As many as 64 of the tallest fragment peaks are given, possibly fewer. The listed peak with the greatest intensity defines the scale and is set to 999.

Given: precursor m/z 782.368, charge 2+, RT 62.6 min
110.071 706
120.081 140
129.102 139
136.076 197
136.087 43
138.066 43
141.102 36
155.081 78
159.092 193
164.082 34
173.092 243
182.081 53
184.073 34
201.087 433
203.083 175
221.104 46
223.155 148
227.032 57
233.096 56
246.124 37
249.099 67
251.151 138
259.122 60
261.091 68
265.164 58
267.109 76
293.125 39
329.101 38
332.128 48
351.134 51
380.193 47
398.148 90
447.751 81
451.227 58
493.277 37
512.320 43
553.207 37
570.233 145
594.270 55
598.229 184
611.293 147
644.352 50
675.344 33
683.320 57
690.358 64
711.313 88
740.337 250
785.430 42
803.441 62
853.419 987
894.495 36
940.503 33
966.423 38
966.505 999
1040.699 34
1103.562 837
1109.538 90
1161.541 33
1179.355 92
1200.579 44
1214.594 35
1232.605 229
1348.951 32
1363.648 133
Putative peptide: AEMEHLLERSWY
Probability correct: 99%
PTMs: none
Elemental formula: C70H102N18O21S
Bond coverage: 9 of 11
Protein: E3 ubiquitin-protein ligase synoviolin (SYVN1, Q86TM6)
Protein's organism: Homo sapiens
Peak labels:
110.071 706 imm(H)
120.081 140 none
129.102 139 none
136.076 197 imm(Y)
136.087 43 none
138.066 43 none
141.102 36 none
155.081 78 none
159.092 193 imm(W)
164.082 34 none
173.092 243 a2
182.081 53 y1
184.073 34 none
201.087 433 b2
203.083 175 none
221.104 46 none
223.155 148 int(HL-CO)
227.032 57 none
233.096 56 int(EM-CO)
246.124 37 none
249.099 67 int(EH-H2O)
251.151 138 int(HL)
259.122 60 none
261.091 68 int(EM)
265.164 58 none
267.109 76 int(EH)
293.125 39 none
329.101 38 none
332.128 48 b3
351.134 51 none
380.193 47 int(EHL)
398.148 90 int(MEH)
447.751 81 none
451.227 58 none
493.277 37 int(EHLL)
512.320 43 int(LLER)
553.207 37 none
570.233 145 a5
594.270 55 y4-NH3
598.229 184 b5
611.293 147 y4
644.352 50 none
675.344 33 none
683.320 57 b11-NH3++
690.358 64 none
711.313 88 b6
740.337 250 y5
785.430 42 none
803.441 62 none
853.419 987 y6
894.495 36 none
940.503 33 none
966.423 38 none
966.505 999 y7
1040.699 34 none
1103.562 837 y8
1109.538 90 b9
1161.541 33 none
1179.355 92 none
1200.579 44 none
1214.594 35 y9-H2O
1232.605 229 y9
1348.951 32 none
1363.648 133 y10

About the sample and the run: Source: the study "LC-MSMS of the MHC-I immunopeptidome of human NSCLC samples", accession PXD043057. The sample is from Homo sapiens. Experimental condition: material: lung tumor tissue; clinical group: non-small cell lung carcinoma; extract: MHC class I immunoprecipitation (W6/32), eluted peptides. Protease: none. Instrument: orbitrap.